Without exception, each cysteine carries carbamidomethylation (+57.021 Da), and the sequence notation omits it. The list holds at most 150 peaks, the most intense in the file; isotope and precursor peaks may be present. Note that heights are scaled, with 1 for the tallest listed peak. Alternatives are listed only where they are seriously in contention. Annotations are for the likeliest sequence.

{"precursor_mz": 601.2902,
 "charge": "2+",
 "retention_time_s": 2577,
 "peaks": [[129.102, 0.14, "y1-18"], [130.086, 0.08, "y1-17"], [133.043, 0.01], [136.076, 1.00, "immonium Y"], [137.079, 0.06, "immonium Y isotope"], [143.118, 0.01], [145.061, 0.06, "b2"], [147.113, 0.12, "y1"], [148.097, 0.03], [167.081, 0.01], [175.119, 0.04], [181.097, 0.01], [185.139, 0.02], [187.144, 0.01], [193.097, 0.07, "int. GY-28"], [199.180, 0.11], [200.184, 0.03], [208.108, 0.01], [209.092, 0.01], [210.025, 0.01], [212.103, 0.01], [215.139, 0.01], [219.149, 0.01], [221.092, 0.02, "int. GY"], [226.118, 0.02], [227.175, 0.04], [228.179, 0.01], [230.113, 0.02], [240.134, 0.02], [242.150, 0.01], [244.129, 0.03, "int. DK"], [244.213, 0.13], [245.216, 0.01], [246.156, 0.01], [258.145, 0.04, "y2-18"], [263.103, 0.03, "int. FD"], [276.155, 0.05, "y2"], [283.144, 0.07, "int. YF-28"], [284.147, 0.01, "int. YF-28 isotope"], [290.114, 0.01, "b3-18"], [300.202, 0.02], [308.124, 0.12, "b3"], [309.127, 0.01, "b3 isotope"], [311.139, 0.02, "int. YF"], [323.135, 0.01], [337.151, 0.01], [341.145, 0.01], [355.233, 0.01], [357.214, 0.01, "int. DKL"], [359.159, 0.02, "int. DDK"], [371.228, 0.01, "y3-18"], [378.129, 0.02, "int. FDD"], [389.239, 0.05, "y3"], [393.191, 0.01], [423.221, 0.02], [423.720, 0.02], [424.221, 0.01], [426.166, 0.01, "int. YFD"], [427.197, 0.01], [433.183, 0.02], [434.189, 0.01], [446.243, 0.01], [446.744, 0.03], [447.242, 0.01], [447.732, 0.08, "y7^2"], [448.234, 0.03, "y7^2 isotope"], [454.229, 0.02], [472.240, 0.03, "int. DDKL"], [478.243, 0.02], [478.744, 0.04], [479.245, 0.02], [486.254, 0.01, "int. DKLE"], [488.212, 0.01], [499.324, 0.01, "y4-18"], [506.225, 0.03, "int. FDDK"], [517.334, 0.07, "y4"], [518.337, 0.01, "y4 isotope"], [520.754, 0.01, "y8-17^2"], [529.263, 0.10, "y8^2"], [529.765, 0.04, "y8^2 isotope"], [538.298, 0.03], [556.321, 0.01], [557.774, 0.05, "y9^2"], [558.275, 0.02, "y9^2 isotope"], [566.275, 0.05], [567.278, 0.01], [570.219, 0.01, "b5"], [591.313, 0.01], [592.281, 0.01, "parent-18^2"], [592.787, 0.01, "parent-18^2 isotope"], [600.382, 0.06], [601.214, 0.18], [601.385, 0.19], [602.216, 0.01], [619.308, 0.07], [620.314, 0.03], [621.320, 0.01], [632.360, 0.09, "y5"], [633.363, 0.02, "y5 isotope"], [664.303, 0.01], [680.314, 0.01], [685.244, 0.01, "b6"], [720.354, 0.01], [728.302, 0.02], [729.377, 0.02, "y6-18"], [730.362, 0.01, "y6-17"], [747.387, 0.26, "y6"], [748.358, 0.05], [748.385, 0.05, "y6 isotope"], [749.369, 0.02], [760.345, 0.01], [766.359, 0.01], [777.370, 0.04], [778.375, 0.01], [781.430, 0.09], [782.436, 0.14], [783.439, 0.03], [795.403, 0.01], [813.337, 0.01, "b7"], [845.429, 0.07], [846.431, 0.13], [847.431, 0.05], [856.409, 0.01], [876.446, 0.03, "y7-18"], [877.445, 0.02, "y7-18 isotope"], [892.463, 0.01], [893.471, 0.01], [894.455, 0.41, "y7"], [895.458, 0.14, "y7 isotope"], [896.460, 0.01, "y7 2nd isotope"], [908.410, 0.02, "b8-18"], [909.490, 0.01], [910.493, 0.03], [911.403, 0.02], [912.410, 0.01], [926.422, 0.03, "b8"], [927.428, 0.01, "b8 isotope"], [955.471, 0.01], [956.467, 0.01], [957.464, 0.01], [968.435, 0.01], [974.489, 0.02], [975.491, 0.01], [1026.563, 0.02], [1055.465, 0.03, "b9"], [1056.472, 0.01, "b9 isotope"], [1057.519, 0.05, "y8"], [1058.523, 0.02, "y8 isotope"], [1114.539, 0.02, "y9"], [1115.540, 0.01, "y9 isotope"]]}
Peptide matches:
1. SGYFDDKLEK [0.99]
Monoisotopic mass: 1200.5663 Da
Precursor mass error: -0.4 ppm
Matched intensity: 61%
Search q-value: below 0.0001
Protein: phosphoglycerate mutase (2,3-diphosphoglycerate-independent) (EHI_050940, C4LTW4)
Protein positions: 384-393
Species: Entamoeba histolytica
Neutral mass: 1200.566 Da
Stretches of unproven order: none
Likely interfering peptide: LIQPQNIM(+15.99)AR, 2+, precursor 600.33. Ions: y1 = 175.119, b2 = 227.175, y2 = 246.156, b3 = 355.233, y3 = 393.191, y5 = 620.314, y7 = 845.429

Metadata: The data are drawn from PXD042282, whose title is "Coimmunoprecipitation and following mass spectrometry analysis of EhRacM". organism=Entamoeba histolytica HM-1:IMSS. Sample conditions: strain: HM-1:IMSS; material: trophozoites; genotype: empty vector (pEhEx-HA mock); treatment: DSP crosslinking; medium: BIS medium; extract: anti-HA co-immunoprecipitation eluate. Enzymatic digestion was performed using trypsin. Which instrument? Orbitrap Fusion Lumos.